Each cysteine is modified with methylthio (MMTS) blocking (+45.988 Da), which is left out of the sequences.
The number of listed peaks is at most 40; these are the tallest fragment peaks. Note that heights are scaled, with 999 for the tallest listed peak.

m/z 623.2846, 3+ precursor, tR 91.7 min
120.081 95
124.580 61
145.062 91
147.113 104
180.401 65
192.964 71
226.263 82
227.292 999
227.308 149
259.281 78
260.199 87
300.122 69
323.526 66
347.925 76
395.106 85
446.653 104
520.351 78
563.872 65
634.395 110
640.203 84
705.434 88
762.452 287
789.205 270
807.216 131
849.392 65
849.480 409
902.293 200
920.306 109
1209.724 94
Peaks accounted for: 120.081: imm F, 145.062: int SG, 147.113: y1, 260.199: y2, 395.106: b6-18^2+, 520.351: y4, 634.395: y5, 640.203: b5-18, 705.434: y6, 762.452: y7, 789.205: b6-18, 807.216: b6, 849.480: y8, 902.293: b7-18, 920.306: b7
Possible sequences:
- EDEM[Oxidation]HCLVSGANFLLK, probability 99%
PTMs: oxidation on M4 | Observed mass: 1866.832 Da | Order not fixed by the main ion series: E1-C6, F13-L14

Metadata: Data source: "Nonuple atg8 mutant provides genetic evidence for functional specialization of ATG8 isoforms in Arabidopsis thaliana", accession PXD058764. The sample was sourced from Arabidopsis thaliana. The sample: strain: Col-0; material: seedlings, 7-day-old; extract: streptavidin pull-down of biotinylated proteins, on-bead trypsin digest. The enzyme used for digestion was trypsin. Precursors were fragmented using HCD; instrument: Orbitrap Exploris 480.